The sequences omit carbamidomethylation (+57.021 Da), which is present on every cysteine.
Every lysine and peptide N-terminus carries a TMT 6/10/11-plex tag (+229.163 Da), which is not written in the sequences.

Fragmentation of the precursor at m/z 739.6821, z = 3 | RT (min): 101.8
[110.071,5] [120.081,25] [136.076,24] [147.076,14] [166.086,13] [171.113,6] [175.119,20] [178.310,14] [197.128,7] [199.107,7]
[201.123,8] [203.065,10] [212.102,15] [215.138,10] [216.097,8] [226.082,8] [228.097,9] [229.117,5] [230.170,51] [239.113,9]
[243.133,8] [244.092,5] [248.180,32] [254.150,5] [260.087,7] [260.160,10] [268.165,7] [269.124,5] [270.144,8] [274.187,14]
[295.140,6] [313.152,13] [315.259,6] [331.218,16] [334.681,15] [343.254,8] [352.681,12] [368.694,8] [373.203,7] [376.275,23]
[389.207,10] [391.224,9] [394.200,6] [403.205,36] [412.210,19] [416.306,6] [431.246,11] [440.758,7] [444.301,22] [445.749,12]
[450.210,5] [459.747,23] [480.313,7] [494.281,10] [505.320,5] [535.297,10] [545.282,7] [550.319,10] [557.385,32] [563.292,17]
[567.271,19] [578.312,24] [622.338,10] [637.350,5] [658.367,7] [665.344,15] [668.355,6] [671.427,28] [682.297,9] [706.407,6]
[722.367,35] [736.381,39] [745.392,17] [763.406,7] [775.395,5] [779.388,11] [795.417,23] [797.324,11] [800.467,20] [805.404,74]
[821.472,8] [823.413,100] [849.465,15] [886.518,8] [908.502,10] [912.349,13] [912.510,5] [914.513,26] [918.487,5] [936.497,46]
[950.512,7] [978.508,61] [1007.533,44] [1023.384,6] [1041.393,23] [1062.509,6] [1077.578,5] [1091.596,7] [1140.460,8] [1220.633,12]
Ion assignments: 230.170 -> tag ion, 557.385 -> b(3), 671.427 -> b(4), 914.513 -> b(6), 120.081 -> imm(F), 136.076 -> imm(Y), 1041.393 -> y(8), 444.301 -> b(2), 175.119 -> y(1), 800.467 -> b(5), 567.271 -> y(4), 331.218 -> b(1), 912.349 -> y(7), 797.324 -> y(6), 682.297 -> y(5), 1140.460 -> y(9), 886.518 -> a(6), 1023.384 -> y(8)-H2O, 416.306 -> a(2), 1077.578 -> b(7)
First choice: TLLNENYVEDDDNMFR (confident)
PTMs: only the fixed ones
Error: -0.6 ppm
Matched intensity: 24%
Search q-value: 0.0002
Cleavage: one end was not made by the enzyme
Stretches of unproven order: N13-F15

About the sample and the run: The sample was prepared from Mus musculus. Sample details: material: jejunal tissue. Enzyme used for proteolysis: trypsin. Acquisition: HCD on Orbitrap Fusion Lumos.